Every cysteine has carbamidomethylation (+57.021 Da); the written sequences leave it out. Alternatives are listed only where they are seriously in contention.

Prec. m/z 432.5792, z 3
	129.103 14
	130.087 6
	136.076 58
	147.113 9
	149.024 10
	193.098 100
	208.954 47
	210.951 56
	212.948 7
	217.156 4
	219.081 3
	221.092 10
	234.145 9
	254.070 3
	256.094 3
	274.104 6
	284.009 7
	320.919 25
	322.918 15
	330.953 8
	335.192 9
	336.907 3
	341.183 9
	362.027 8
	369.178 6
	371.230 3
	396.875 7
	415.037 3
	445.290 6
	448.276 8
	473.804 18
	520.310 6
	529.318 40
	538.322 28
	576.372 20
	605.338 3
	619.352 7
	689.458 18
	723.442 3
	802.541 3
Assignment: GYEGSLIKLTSK (99%)
Elemental formula: C58H98N14O19
Cleavages seen: 10 of 11
Observed mass: 1294.716 Da
Residues the ladder does not order: G1-Y2
Interpreted peaks: 129.103: y1-H2O, 130.087: y1-NH3, 136.076: Y immonium, 147.113: y1, 193.098: a2, 221.092: b2, 234.145: y2, 256.094: internal-EGS-H2O, 274.104: internal-EGS, 335.192: y3, 371.230: internal-GSLI, 445.290: y8(2+), 448.276: y4, 473.804: y9(2+), 529.318: y10-H2O(2+), 538.322: y10(2+), 576.372: y5, 689.458: y6, 802.541: y7

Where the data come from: Material from Homo sapiens was analysed. The peptides come from proteins digested with trypsin. Fragmentation technique: HCD.